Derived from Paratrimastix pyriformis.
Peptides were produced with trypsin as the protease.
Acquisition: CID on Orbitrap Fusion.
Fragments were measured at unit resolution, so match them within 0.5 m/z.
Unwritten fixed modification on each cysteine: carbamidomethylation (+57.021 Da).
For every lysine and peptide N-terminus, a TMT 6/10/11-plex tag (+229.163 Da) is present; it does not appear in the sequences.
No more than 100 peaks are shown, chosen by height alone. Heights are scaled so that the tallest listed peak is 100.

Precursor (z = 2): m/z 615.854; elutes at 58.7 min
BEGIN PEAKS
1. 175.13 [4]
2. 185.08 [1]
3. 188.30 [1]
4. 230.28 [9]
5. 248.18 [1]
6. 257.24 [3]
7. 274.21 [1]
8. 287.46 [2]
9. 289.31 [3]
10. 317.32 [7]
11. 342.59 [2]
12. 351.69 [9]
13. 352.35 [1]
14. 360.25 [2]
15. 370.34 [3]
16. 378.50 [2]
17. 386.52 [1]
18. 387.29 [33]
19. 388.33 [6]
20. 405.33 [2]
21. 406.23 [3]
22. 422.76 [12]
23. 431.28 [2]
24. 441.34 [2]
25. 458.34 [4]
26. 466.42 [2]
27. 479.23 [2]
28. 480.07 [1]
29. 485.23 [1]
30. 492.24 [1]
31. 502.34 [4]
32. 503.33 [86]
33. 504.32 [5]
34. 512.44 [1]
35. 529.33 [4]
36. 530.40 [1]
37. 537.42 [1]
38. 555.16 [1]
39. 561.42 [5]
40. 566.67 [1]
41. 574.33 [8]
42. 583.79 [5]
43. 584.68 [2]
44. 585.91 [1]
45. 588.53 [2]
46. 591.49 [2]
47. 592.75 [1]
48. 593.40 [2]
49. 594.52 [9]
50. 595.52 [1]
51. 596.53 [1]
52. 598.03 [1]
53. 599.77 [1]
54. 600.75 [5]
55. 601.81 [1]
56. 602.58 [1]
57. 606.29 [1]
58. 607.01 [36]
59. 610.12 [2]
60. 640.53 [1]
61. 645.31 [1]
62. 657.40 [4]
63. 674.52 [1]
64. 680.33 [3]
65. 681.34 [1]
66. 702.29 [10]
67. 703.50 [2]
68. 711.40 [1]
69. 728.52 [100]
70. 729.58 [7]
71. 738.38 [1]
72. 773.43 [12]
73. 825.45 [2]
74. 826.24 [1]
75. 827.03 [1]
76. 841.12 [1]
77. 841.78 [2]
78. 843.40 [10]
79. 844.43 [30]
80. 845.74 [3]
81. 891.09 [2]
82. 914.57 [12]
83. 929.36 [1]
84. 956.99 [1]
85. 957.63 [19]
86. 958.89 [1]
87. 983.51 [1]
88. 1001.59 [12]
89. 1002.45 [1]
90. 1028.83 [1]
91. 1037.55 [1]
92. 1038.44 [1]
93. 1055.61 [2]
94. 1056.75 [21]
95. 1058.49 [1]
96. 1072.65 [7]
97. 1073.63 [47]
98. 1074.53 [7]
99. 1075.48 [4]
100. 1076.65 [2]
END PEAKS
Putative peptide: SADAQAALVR
Certainty: high, 99%
Modified residues: only the fixed ones | Theoretical neutral mass: 1229.6931 Da | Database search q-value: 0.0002 | Protein: Uncharacterized protein (PAPYR_341, A0ABQ8UZ97) | Location: 758-767 | Order not shown by the fragments: none
Fragment assignments: [(175.13, "y1+"), (387.29, "y3+"), (458.34, "y4+"), (529.33, "y5+"), (657.40, "y6+"), (728.52, "y7+"), (843.40, "y8+"), (914.57, "y9+"), (317.32, "b1+"), (388.33, "b2+"), (503.33, "b3+"), (574.33, "b4+"), (702.29, "b5+"), (773.43, "b6+"), (844.43, "b7+"), (957.63, "b8+"), (1056.75, "b9+"), (257.24, "y2-NH3+"), (441.34, "y4-NH3+"), (289.31, "a1+"), (607.01, "parent-H2O++"), (504.32, "b3+ M+1"), (530.40, "y5+ M+1"), (729.58, "y7+ M+1")]